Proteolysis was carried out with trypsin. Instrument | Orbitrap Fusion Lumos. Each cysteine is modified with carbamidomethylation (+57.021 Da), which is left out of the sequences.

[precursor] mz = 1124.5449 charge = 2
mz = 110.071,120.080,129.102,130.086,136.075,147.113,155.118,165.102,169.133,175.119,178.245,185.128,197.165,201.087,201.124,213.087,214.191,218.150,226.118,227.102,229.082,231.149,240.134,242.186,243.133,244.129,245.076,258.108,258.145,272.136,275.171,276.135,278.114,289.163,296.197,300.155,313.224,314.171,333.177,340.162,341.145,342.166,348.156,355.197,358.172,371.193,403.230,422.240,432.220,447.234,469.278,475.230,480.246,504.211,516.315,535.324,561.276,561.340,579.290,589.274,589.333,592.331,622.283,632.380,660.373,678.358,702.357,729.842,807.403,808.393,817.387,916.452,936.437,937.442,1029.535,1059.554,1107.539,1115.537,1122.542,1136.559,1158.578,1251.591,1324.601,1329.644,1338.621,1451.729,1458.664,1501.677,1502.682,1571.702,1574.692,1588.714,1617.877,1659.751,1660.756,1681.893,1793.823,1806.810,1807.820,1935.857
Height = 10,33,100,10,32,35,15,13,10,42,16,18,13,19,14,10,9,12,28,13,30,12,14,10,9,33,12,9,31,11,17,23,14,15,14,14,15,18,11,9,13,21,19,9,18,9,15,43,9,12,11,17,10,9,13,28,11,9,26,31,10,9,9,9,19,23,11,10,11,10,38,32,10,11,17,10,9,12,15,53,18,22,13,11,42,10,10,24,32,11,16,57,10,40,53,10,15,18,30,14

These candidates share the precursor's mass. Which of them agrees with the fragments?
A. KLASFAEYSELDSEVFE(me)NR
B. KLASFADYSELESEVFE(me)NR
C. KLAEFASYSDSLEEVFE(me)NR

C.

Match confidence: 90%
Peak identities: 120.080 = imm(F); 136.075 = imm(Y); 175.119 = y1; 214.191 = a2; 242.186 = b2; 272.136 = y2-17; 289.163 = y2; 296.197 = b3-17; 313.224 = b3; 314.171 = internal-LAE; 348.156 = internal-AEF; 432.220 = y3; 561.276 = y4-18; 561.340 = a5; 579.290 = y4; 589.333 = b5; 632.380 = a6; 660.373 = b6; 678.358 = y5; 807.403 = y6; 936.437 = y7; 937.442 = y7 M+1; 1115.537 = precursor-18^2+; 1136.559 = y9; 1251.591 = y10; 1338.621 = y11; 1501.677 = y12; 1502.682 = y12 M+1; 1571.702 = y13-17; 1588.714 = y13; 1659.751 = y14; 1660.756 = y14 M+1; 1806.810 = y15; 1807.820 = y15 M+1; 1935.857 = y16